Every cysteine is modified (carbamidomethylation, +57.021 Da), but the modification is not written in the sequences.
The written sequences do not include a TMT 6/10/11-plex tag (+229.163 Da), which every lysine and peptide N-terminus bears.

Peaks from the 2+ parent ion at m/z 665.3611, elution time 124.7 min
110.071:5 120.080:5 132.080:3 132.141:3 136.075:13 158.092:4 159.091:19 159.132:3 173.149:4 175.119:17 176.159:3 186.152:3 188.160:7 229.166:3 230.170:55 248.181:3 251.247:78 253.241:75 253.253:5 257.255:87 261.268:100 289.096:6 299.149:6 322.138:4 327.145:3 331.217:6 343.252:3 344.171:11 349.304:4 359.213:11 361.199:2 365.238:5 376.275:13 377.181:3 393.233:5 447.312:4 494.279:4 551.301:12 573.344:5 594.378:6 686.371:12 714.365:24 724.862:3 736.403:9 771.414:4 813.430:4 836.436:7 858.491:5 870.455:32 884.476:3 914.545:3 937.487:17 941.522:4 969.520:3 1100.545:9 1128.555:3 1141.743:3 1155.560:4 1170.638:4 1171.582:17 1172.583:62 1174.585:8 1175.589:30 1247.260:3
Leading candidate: YTGYVGVWR
Match probability: 99%
Competing matches: nothing close
Elemental formula: C61[13C]4H93N14[15N]O15 | Calculated monoisotopic mass: 1328.7080 Da | Precursor mass error: -0.3 ppm | Share of listed intensity explained: 29% | Backbone bonds with an ion: 8 of 8 | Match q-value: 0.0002 | Organism: Mytilus galloprovincialis | Precursor neutral mass: 1328.708 Da
Assigned peaks: 136.075: immonium Y; 158.092: y(1)-NH3; 159.091: immonium W; 175.119: y(1); 230.170: cleaved tag; 322.138: int(TGY); 344.171: y(2)-NH3; 361.199: y(2); 365.238: a(1); 377.181: int(GYVG); 393.233: b(1); 494.279: b(2); 551.301: b(3); 686.371: a(4); 714.365: b(4); 813.430: b(5); 836.436: y(7); 870.455: b(6); 937.487: y(8); 941.522: a(7); 969.520: b(7)
Another precursor seems to contribute: EITYFAK, 2+, precursor 665.39. Ions: 376.275: y(1); 447.312: y(2); 573.344: b(3); 594.378: y(3); 736.403: b(4); 858.491: y(5)

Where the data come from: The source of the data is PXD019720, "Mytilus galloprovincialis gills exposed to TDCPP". Taxon: Mytilus galloprovincialis. Experimental condition: run type: fraction series; material: gills; mixed conditions: control, solvent control (acetone) and TDCPP 10 µg/L at 7 and 28 days; extract: high pH reversed-phase peptide fraction; fraction: fraction 6. The peptides come from proteins digested with trypsin. Run on LTQ Orbitrap Elite.